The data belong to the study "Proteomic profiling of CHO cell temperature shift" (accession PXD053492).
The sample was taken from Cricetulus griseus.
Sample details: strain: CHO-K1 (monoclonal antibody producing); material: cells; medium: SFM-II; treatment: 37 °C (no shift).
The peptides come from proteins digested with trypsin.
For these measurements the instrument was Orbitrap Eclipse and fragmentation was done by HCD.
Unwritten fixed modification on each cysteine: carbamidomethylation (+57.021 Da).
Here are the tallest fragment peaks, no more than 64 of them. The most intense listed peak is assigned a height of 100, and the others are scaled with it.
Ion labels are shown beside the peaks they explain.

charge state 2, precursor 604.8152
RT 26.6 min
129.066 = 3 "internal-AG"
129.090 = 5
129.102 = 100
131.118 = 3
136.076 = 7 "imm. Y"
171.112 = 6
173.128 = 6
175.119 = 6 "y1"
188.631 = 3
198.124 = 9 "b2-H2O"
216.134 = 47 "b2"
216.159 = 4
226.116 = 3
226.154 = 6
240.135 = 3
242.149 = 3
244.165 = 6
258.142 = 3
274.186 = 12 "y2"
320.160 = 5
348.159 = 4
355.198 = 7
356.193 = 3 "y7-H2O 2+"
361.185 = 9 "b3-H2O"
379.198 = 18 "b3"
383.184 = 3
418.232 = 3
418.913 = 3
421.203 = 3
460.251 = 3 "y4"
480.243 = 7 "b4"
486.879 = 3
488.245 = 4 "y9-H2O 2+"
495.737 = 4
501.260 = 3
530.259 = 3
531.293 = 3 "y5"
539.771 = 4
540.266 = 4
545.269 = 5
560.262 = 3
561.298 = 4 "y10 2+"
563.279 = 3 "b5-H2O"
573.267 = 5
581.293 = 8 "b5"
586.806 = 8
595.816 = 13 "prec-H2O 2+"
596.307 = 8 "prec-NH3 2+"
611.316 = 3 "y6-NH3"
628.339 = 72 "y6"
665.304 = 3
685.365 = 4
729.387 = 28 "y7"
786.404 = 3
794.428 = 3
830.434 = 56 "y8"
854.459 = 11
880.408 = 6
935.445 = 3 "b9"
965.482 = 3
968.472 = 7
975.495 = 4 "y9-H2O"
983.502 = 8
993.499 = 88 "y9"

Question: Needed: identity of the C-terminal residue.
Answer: The residue is arginine (R).

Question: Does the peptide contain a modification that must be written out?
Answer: Nope.

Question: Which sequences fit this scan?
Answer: SKYTTPAGEVR
Certainty: firm, 99%

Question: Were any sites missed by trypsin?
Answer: 1, namely after K2.

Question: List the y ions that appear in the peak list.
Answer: y1, y2, y4, y5, y6, y7, y8, y9 and y10.

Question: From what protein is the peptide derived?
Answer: Importin subunit beta-1 (I79_005692, G3H5V0), residues 68 to 78 (not unique: other genes encoding it, 2).

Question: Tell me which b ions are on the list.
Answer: b2, b3, b4, b5 and b9.